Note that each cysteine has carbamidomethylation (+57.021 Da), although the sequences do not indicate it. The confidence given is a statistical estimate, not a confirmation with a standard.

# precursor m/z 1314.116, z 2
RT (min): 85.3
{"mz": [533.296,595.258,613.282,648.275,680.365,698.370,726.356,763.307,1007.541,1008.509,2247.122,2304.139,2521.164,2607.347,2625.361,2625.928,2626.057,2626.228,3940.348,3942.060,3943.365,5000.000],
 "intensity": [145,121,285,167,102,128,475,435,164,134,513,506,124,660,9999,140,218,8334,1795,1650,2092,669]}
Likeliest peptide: CYGPGLDPQGVFLESPTEFTVDAK, probability 90%
Mods: only the fixed ones; Molecular formula: C118H175N27O39S; Share of listed intensity explained: 6%; Bond coverage: 6 of 23; Measured neutral mass: 2626.217 Da; Order not fixed by the main ion series: C1-Y2, P4-L6, P8-E18, T20-K24
What each peak is: y5 = 533.30; b6 = 648.28; y6 = 680.37; b7 = 763.31; y21 = 2247.12; y22 = 2304.14

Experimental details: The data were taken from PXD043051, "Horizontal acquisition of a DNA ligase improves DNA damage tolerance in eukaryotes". Sample source (organism): Adineta vaga. Experimental condition: material: whole animal soluble protein extract. The sample was digested using trypsin. Mass spectrometer used: timsTOF Pro.